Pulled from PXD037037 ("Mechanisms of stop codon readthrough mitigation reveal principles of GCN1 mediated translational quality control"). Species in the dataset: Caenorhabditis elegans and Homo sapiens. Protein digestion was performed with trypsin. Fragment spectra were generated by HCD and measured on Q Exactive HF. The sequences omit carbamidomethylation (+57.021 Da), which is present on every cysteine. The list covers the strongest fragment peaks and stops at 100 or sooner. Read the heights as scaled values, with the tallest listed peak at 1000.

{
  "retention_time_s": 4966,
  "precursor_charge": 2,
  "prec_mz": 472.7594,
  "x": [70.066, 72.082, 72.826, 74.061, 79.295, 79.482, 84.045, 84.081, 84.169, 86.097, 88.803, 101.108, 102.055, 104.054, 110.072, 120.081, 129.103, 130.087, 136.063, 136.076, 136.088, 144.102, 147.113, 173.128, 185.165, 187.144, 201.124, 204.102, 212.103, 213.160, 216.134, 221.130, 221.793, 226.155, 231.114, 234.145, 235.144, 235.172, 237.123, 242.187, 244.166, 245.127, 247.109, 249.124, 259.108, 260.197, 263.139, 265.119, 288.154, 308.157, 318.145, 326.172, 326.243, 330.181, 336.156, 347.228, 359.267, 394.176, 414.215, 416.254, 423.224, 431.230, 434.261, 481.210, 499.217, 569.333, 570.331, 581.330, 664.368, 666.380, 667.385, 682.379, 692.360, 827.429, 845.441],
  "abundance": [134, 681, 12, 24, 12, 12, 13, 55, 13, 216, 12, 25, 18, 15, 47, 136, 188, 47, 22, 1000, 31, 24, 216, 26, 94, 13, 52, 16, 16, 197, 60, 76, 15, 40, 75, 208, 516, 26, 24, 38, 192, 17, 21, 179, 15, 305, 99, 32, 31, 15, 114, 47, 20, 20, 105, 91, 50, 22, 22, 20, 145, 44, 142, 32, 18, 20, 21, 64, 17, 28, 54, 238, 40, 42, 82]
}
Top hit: VYTFSLSK [confident]
Modifications: none; Formula: C45H69N9O13; Theoretical neutral mass: 943.5015 Da; Precursor error: +2.9 ppm; Bond coverage: 7 of 7; Precursor neutral mass: 943.504 Da; Stretches of unproven order: none
Explained peaks: {"imm V": 72.082, "imm T": 74.061, "imm K-NH3": 84.081, "imm L/I": 86.097, "imm K": 101.108, "imm F": 120.081, "y1-H2O": 129.103, "y1-NH3": 130.087, "imm Y": 136.076, "y1": 147.113, "internal-SL-CO": 173.128, "internal-SL": 201.124, "y2-H2O": 216.134, "internal-TF-CO": 221.130, "internal-TF-H2O": 231.114, "y2": 234.145, "a2": 235.144, "internal-YT-CO": 237.123, "b2-H2O": 245.127, "internal-YT-H2O": 247.109, "internal-TF": 249.124, "b2": 263.139, "internal-YT": 265.119, "internal-SLS": 288.154, "internal-TFS-H2O": 318.145, "internal-TFS": 336.156, "y3": 347.228, "y7-H2O++": 414.215, "y4-H2O": 416.254, "y7++": 423.224, "y4": 434.261, "internal-YTFS": 499.217, "y5": 581.330, "y6-H2O": 664.368, "y6": 682.379, "y7-H2O": 827.429, "y7": 845.441}